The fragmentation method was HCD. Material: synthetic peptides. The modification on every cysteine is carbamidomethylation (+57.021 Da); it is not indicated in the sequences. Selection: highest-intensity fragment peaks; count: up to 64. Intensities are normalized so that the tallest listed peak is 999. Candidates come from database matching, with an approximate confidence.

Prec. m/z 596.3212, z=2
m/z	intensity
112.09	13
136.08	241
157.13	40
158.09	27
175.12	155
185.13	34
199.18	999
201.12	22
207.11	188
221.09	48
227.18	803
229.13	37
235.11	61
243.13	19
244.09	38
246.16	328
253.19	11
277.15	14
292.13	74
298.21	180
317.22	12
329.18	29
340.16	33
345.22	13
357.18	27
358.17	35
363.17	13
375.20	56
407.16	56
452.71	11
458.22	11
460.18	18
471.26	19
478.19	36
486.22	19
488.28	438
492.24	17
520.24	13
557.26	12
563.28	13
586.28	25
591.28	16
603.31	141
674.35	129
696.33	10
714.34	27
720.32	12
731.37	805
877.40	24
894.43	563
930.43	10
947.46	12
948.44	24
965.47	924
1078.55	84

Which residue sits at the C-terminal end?
Arginine [R].

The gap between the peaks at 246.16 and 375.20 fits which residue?
The match is glutamate (E): gap 129.04, residue mass 129.04.

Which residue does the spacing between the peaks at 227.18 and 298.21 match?
The difference is 71.03, which corresponds to alanine (A), residue mass 71.04.

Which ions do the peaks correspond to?
175.12 y1; 246.16 y2; 375.20 y3; 488.28 y4; 603.31 y5; 674.35 y6; 731.37 y7; 894.43 y8; 965.47 y9; 1078.55 y10; 227.18 b2; 298.21 b3; 158.09 y1-NH3; 229.13 y2-NH3; 358.17 y3-NH3; 471.26 y4-NH3; 586.28 y5-NH3; 714.34 y7-NH3; 357.18 y7-H2O++; 877.40 y8-NH3; 947.46 y9-H2O; 948.44 y9-NH3; 199.18 a2; 157.13 internal-LA-CO; 185.13 internal-LA; 207.11 internal-AY-CO; 221.09 internal-YG; 235.11 internal-AY; 243.13 internal-IE; 244.09 internal-GAD; 292.13 internal-AYG; 363.17 internal-AYGA; 407.16 internal-YGAD; 112.09 imm. R-NH3; 136.08 imm. Y

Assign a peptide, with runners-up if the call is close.
LLAYGADIEAR, probability 0.99

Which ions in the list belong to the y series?
y1, y2, y3, y4, y5, y6, y7, y8, y9 and y10.